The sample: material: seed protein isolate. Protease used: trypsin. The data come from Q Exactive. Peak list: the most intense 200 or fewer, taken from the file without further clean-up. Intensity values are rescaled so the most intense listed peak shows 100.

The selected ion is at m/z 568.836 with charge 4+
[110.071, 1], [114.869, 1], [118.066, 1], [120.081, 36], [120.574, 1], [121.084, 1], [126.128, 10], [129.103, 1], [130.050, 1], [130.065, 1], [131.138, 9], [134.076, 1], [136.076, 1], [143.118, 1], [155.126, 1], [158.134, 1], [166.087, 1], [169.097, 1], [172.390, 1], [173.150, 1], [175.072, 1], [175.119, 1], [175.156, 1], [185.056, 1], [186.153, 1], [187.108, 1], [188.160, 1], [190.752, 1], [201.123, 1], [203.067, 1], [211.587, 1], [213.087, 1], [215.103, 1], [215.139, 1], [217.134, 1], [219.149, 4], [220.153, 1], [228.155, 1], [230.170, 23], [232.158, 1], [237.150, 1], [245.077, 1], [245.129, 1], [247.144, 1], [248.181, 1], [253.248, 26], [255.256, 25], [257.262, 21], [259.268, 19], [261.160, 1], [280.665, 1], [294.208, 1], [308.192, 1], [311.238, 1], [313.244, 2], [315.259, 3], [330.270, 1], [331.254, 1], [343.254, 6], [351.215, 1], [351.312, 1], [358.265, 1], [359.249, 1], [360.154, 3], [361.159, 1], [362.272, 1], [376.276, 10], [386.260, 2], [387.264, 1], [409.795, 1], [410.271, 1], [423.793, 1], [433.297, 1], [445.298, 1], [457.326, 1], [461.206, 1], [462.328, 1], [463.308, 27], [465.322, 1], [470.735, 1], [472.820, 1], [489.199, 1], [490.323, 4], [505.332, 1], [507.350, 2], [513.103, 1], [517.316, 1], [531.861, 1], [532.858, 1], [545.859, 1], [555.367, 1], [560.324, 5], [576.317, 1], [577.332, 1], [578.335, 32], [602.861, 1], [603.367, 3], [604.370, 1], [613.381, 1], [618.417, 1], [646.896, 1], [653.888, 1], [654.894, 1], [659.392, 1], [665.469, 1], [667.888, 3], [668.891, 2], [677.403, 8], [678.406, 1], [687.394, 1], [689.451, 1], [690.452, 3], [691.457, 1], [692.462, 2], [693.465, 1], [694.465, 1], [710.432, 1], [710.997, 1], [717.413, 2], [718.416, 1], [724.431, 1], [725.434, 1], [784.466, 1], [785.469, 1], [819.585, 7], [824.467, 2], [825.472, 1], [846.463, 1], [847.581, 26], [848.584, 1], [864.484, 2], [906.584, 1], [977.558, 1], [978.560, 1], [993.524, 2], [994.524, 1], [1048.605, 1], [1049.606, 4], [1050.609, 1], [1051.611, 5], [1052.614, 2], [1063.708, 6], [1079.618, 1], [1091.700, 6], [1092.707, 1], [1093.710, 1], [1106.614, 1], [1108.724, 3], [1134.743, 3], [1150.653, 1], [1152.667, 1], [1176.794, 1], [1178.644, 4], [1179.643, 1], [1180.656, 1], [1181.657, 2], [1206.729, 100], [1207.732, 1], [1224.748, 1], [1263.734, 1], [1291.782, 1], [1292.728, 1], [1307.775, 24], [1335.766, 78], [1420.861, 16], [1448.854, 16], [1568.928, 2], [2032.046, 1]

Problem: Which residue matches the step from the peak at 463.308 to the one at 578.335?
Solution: The spacing comes out at 115.027. That corresponds to aspartate (D), residue mass 115.027.

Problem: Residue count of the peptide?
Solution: It has 13 residues.

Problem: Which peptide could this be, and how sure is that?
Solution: [TMT6plex]-LFK[TMT6plex]PFDELFVDSK[TMT6plex]
Probability: 0.99

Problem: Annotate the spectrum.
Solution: Imm-F 120.08; Imm-F isotope 121.08; reporter 126.13; reporter 131.14; DS-CO internal 175.07; DS-H2O internal 185.06; VD-CO internal 187.11; DS internal 203.07; VD internal 215.10; PF-CO internal 217.13; FV-CO internal 219.15; FV-CO internal isotope 220.15; whole tag 230.17; y(2)++ 232.16; DE internal 245.08; PF internal 245.13; FV internal 247.14; LF internal 261.16; y(3)-H2O++ 280.67; a(1) 315.26; b(1) 343.25; y(1)-H2O 358.27; y(1)-NH3 359.25; PFD internal 360.15; PFD internal isotope 361.16; y(1) 376.28; y(2)-H2O 445.30; a(2) 462.33; y(2) 463.31; b(4)++ 472.82; PFDE internal 489.20; b(2) 490.32; FK[TMT6plex] internal 505.33; y(3)-H2O 560.32; y(3) 578.34; y(4)-H2O 659.39; y(4) 677.40; y(4) isotope 678.41; K[TMT6plex]PFD internal 717.41; K[TMT6plex]PFD internal isotope 718.42; a(3) 819.59; y(5) 824.47; y(5) isotope 825.47; b(3) 847.58; b(3) isotope 848.58; a(5) 1063.71; b(5) 1091.70; b(5) isotope 1092.71; b(5) 2nd isotope 1093.71; b(6) 1206.73; b(6) isotope 1207.73; a(7) 1307.78; b(7) 1335.77; a(8) 1420.86; b(8) 1448.85

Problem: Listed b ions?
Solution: b1, b2, b3, b4, b5, b6, b7 and b8.

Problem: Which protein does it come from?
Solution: Protein disulfide-isomerase (KIW84_052612, A0A9D4WP68, Pisum sativum), residues 216 to 228 (not unique: other genes encoding it, 1).

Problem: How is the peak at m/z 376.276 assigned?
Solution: The signal at m/z 376.276 is annotated y(1): the last residue (K), charge 1+.

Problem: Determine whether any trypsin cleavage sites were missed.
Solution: None.